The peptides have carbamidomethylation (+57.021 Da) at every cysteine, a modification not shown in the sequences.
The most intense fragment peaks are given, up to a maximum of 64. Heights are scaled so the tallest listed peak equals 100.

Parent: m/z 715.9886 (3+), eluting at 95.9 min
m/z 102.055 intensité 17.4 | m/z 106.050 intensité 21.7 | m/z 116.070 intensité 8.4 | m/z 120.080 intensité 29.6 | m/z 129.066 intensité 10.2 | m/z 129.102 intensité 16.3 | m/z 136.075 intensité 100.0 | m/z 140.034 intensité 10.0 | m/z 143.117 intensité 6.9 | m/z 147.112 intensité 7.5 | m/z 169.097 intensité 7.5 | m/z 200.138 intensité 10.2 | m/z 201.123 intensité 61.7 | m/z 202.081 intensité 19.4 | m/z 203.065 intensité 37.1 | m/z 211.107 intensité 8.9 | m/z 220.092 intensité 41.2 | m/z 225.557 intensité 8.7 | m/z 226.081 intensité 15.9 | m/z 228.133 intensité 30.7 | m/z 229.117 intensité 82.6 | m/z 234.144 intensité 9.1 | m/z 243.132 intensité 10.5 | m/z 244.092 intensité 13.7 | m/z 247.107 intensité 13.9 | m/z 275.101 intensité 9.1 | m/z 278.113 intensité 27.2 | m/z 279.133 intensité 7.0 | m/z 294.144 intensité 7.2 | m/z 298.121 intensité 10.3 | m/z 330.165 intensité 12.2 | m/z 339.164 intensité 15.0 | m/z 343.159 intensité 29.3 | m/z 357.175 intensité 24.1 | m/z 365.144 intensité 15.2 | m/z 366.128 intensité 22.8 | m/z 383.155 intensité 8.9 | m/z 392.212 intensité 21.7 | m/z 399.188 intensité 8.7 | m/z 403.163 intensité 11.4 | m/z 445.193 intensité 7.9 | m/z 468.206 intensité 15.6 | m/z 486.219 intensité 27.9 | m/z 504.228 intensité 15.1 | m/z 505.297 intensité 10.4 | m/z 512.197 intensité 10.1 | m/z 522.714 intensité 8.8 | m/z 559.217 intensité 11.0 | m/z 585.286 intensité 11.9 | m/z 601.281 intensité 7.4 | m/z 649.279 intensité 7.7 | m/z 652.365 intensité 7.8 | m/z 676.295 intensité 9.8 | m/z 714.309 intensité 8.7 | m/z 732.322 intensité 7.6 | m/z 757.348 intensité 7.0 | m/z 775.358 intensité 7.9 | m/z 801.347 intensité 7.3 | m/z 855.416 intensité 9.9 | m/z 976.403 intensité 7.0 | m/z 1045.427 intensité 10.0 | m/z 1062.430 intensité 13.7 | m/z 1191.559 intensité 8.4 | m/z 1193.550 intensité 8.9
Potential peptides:
1) VETSSPMSSSSVVENLEYNS (strong)
Molecular formula: C88H140N22O38S
Calculated mass: 2144.9420 Da
Precursor mass error: +0.9 ppm
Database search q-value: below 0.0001
Peak labels: 106.050: y1, 220.092: y2, 383.155: y3, 512.197: y4, 229.117: b2, 330.165: b3, 504.228: b5, 601.281: b6, 732.322: b7, 202.081: y2-18, 203.065: y2-17, 365.144: y3-18, 366.128: y3-17, 211.107: b2-18, 399.188: b4-18, 486.219: b5-18, 714.309: b7-18, 801.347: b8-18, 1062.430: b11-18, 201.123: a2, 200.138: internal NL-28, 226.081: internal EN-18, 228.133: internal NL, 243.132: internal LE, 244.092: internal EN, 278.113: internal YN, 339.164: internal ENL-18, 343.159: internal VEN, 357.175: internal ENL, 403.163: internal SSPM, 102.055: Imm-E, 136.075: Imm-Y

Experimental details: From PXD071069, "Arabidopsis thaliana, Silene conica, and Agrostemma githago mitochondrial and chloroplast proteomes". Proteins were proteolysed with trypsin. Fragmentation by HCD; spectra measured on Q Exactive HF.